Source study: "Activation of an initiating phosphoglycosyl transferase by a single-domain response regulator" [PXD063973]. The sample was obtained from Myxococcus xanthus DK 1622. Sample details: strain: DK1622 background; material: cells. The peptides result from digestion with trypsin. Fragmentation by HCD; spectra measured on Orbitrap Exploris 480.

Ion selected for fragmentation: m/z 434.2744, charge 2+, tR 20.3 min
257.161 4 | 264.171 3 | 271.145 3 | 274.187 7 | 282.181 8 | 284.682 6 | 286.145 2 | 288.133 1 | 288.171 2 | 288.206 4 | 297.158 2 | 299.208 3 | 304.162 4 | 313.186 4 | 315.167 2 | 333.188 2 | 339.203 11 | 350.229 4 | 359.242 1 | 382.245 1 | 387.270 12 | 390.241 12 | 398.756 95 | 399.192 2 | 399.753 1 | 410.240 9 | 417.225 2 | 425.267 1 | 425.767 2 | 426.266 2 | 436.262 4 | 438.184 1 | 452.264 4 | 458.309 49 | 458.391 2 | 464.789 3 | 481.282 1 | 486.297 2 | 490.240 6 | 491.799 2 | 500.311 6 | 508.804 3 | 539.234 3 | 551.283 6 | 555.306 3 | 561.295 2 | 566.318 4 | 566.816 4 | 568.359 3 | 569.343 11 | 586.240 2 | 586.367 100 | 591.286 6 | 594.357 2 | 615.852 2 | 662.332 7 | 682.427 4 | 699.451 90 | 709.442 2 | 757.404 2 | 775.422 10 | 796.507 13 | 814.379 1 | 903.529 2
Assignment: APLQAIVR (prob. 0.99)
Modifications: none | Calculated monoisotopic mass: 866.5338 Da | Mass error: +0.5 ppm | Intensity explained: 77% | Backbone bonds with an ion: 6 of 7 | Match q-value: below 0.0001 | Source protein: DEAD/DEAH box helicase (MXAN_4864, Q1D2V0) | Residues: 90-97 | Organism: Myxococcus xanthus | Residues whose order the peaks leave open: V7-R8
Assigned peaks:
| m/z | ion |
|---|---|
| 586.367 | y5+ |
| 398.756 | y7++ |
| 699.451 | y6+ |
| 458.309 | y4+ |
| 796.507 | y7+ |
| 387.270 | y3+ |
| 390.241 | y7-NH3++ |
| 569.343 | y5-NH3+ |
| 339.203 | internal-PLQ |
| 410.240 | b4+ |
| 282.181 | b3+ |
| 274.187 | y2+ |
| 313.186 | internal-LQA |
| 350.229 | y6++ |
| 682.427 | y6-NH3+ |
| 257.161 | y2-NH3+ |
| 264.171 | b3-H2O+ |
| 594.357 | b6+ |
| 382.245 | a4+ |
| 481.282 | b5+ |
| 425.267 | precursor-H2O++ |